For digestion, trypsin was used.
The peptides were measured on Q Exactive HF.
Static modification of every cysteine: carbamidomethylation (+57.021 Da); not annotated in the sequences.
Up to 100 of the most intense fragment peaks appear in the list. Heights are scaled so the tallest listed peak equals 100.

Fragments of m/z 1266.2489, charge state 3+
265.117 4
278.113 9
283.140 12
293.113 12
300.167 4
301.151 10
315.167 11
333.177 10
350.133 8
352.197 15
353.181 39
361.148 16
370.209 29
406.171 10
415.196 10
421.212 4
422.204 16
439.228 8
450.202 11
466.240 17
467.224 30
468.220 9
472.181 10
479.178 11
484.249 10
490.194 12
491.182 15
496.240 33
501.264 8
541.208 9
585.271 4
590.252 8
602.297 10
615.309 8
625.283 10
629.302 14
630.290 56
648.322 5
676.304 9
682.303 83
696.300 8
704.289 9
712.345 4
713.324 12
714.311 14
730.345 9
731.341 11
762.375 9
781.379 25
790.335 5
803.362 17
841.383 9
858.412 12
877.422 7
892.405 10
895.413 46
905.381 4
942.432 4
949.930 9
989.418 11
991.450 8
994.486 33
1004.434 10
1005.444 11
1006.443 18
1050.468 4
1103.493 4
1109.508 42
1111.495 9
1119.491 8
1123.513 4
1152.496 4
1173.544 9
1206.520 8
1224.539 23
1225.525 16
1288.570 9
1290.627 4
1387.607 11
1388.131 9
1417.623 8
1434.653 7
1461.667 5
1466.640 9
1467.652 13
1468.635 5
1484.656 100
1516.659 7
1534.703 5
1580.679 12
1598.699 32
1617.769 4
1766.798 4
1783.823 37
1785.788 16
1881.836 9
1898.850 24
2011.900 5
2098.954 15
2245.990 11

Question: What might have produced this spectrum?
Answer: NLQNYTQM(+15.99)GGSLEVFSLDGKNPYDDVNVGEYEKG (99%)

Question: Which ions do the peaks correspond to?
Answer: y3 at 333.177; y4 at 496.240; y5 at 625.283; y6 at 682.303; y7 at 781.379; y8 at 895.413; y9 at 994.486; y10 at 1109.508; y11 at 1224.539; y12 at 1387.607; y13 at 1484.656; y14 at 1598.699; y16 at 1783.823; y16++ at 892.405; y17 at 1898.850; y17++ at 949.930; y18 at 2011.900; y19 at 2098.954; y20 at 2245.990; y20++ at 1123.513; b16 at 1785.788; y3-H2O at 315.167; y11-H2O at 1206.520; y13-H2O at 1466.640; y13-NH3 at 1467.652; y14-H2O at 1580.679; y16-NH3 at 1766.798; b13-H2O at 1434.653; b14-NH3 at 1534.703; b17-NH3 at 1881.836; int. YT at 265.117; int. NY at 278.113; int. EY at 293.113; int. GKN at 300.167; int. DGK at 301.151; int. GEY at 350.133; int. VNVG at 370.209; int. QNY at 406.171; int. DGKN at 415.196; int. GEYE at 479.178; int. NPYD at 490.194; int. PYDDVN at 704.289

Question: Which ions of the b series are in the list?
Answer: b16.

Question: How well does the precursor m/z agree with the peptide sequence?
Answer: We calculate m/z 1266.2476, so the error is +1.0 ppm.

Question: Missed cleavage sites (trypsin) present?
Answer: Count: 2. Location: after K20 and K33.

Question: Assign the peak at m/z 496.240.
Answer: The peak at m/z 496.240 is y4: the last 4 residues (YEKG), charge 1+.